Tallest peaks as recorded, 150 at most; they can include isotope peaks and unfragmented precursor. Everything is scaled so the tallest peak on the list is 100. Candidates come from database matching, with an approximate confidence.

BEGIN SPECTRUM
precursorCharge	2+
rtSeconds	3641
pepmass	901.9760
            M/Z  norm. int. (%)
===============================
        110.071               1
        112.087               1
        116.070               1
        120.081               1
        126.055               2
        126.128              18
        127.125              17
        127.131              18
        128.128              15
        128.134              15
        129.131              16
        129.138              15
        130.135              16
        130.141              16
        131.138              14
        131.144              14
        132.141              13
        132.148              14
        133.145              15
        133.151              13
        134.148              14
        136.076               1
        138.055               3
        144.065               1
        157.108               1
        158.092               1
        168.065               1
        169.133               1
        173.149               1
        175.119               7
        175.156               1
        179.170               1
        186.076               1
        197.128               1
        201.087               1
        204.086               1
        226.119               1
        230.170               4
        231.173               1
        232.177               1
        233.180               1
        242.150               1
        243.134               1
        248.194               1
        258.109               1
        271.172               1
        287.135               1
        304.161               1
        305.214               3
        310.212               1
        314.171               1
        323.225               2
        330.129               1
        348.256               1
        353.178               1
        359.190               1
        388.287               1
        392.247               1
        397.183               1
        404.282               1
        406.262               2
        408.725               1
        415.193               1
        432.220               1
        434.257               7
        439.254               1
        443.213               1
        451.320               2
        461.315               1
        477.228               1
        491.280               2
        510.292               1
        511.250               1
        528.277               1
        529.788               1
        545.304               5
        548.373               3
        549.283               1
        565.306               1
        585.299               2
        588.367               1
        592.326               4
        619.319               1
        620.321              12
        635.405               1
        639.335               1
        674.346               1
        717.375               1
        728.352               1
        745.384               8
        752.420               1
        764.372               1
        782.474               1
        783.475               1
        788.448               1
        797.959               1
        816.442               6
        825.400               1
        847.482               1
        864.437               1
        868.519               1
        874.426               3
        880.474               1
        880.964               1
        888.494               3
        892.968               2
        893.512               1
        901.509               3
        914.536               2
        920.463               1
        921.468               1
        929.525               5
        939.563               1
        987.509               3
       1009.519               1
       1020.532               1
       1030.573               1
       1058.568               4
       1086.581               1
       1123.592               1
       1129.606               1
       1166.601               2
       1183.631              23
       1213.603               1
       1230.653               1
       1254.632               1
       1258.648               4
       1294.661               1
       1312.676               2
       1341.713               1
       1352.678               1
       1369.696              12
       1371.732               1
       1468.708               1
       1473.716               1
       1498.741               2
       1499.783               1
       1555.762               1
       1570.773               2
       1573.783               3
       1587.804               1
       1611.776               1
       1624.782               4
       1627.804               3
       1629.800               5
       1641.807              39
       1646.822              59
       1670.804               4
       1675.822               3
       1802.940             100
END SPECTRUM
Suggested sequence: [+304.2071]-EGEPVIEAELQER
Confidence in the match: very strong
Modifications: a TMTpro tag on the N-terminus
Matched intensity: 71%
Species: Rattus norvegicus
Precursor neutral mass: 1801.937 Da
Ion assignments: 112.09 immonium R-17, 126.13 tag reporter, 127.13 tag reporter, 127.13 tag reporter, 128.13 tag reporter, 128.13 tag reporter, 129.13 tag reporter, 129.14 tag reporter, 130.14 tag reporter, 130.14 tag reporter, 131.14 tag reporter, 131.14 tag reporter, 132.14 tag reporter, 132.15 tag reporter, 133.15 tag reporter, 133.15 tag reporter, 134.15 tag reporter, 157.11 y1-18, 158.09 y1-17, 175.12 y1, 287.14 y2-17, 304.16 y2, 305.21 intact tag, 310.21 PVI internal, 314.17 IEA internal, 330.13 EAE internal, 406.26 a1, 415.19 y3-17, 432.22 y3, 434.26 b1, 439.25 EPVI internal, 443.21 IEAE internal, 491.28 b2, 510.29 PVIEA internal, 528.28 y4-17, 545.30 y4, 620.32 b3, 639.34 PVIEAE internal, 674.35 y5, 717.38 b4, 728.35 y6-17, 745.38 y6, 788.45 a5, 816.44 b5, 874.43 y7, 892.97 precursor-18(2+), 929.53 b6, 987.51 y8, 1030.57 a7, 1058.57 b7, 1086.58 y9, 1129.61 b8, 1166.60 y10-17, 1183.63 y10, 1230.65 a9, 1258.65 b9, 1294.66 y11-18, 1312.68 y11, 1352.68 y12-17, 1369.70 y12, 1371.73 b10, 1499.78 b11, 1802.94 precursor

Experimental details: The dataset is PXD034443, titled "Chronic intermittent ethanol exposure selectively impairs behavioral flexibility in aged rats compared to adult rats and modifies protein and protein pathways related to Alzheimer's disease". Organism(s): Rattus norvegicus. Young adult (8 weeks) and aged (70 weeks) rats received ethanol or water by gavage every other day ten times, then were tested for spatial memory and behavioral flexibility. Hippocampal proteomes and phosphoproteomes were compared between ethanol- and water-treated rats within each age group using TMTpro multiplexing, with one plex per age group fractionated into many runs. Sample conditions: material: hippocampus; time: young adult (8 weeks old at start); tmt mix: ethanol gavage and water gavage rats; fraction: 24. Digestion: trypsin. For these measurements the instrument was Q Exactive HF.